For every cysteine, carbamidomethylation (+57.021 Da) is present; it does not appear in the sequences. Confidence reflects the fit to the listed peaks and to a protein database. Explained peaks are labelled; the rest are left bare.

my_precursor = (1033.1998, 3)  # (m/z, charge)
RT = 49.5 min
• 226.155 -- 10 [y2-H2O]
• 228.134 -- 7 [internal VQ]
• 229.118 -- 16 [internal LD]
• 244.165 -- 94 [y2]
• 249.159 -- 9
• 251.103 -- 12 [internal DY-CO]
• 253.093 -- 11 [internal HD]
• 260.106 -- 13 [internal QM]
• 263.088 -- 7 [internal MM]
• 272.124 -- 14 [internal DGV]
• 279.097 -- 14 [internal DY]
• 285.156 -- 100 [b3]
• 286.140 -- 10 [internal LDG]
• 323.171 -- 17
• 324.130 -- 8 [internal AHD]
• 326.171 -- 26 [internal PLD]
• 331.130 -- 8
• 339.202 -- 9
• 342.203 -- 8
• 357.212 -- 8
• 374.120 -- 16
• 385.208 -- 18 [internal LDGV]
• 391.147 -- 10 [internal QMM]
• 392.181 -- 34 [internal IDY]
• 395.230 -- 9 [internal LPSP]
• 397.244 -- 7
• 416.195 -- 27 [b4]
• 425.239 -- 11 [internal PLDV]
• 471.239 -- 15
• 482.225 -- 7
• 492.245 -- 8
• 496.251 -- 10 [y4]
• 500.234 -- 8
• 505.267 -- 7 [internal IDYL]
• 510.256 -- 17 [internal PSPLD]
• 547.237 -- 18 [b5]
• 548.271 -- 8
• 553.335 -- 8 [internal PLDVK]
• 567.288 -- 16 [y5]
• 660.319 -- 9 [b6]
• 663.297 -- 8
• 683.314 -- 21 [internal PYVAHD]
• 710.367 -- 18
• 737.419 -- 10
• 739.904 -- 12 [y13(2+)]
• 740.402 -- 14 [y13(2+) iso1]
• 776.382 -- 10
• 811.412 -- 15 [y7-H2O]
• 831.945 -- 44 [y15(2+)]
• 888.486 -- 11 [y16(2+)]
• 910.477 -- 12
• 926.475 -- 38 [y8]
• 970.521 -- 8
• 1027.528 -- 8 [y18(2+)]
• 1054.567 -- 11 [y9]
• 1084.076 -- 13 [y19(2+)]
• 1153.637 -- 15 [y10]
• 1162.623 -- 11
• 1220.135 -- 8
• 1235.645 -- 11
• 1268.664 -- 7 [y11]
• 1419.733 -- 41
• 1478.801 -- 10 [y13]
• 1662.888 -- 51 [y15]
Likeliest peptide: GVQMMLDGVIDYLPSPLDVKPYVAHDPK - very strong, 99%
Chemical formula: C141H221N33O41S2
Monoisotopic mass: 3096.5664 Da
Cleavages seen: 16 of 27
Order taken from the database: G1-Q3, D7-V9, D11-Y12, P14-S15, P16-L17, P21-V23, H25-D26, P27-K28

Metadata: Proteolysis was carried out with trypsin. Run on Q Exactive, fragmented with HCD.